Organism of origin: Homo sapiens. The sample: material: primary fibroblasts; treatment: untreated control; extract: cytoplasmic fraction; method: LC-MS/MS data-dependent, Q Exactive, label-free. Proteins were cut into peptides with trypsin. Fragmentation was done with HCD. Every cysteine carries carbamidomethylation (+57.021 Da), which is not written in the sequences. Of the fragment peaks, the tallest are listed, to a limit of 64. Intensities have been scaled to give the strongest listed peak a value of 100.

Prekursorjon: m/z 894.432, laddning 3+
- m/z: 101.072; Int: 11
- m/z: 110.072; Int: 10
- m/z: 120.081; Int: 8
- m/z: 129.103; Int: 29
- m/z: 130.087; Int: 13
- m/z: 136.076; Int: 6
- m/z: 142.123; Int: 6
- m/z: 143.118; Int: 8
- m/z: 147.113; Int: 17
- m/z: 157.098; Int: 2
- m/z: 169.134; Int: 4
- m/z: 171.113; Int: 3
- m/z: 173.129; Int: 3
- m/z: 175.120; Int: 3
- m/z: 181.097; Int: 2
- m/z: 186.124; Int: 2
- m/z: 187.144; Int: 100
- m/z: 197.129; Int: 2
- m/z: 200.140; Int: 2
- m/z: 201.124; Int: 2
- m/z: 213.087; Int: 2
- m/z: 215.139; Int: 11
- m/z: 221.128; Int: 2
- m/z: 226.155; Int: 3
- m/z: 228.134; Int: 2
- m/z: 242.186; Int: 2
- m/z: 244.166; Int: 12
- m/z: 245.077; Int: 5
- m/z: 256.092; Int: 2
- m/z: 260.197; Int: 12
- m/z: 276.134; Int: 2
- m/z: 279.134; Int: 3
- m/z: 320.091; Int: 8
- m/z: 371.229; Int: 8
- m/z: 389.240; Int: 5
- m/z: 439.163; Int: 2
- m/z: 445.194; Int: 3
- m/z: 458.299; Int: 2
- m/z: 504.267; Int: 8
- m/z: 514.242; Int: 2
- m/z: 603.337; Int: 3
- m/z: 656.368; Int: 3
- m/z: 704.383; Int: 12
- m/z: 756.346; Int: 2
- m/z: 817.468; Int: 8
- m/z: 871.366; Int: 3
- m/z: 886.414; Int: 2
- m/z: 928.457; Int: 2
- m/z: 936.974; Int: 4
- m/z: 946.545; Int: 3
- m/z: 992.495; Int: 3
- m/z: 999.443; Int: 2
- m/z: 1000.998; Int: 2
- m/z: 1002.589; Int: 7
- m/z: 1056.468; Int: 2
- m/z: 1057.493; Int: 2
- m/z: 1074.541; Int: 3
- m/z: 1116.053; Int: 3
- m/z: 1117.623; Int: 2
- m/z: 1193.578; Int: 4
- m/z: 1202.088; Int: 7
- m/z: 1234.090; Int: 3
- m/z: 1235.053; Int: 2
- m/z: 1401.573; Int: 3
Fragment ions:
147.113 y1 +K
260.197 y2 +L
389.240 y3 +E
504.267 y4 +D
603.337 y5 +V
704.383 y6 +T
817.468 y7 +I
1002.589 y9 +GK
936.974 y16^2
1000.998 y17^2 +Q
1074.541 y18^2 +F
1234.090 y21^2 +GDM(ox)
215.139 b2 +TI
129.103 y1-18
130.087 y1-17
242.186 y2-18
371.229 y3-18
928.457 y16-17^2
992.495 y17-17^2
1202.088 y21-64^2
197.129 b2-18
187.144 a2
244.166 a3
143.118 int(IG-28)
171.113 int(IG)
173.129 int(TV-28)
186.124 int(GK)
201.124 int(TV)
245.077 int(DE)
276.134 int(FQ)
320.091 int(GDM(ox))
445.194 int(TVDE)
514.242 int(NQDR)
101.072 Imm-Q
120.081 Imm-F
Best candidate: TIGDM(ox)FQNQDRNQDGKITVDELK
Reliability: 99%
Mods: oxidation on M5
Theoretical neutral mass: 2680.2763 Da
Matched intensity: 79%
Organism: Homo sapiens
Neutral mass: 2680.274 Da
Order not fixed by the main ion series: T1-I2, G3-M5, N8-D14, G15-K16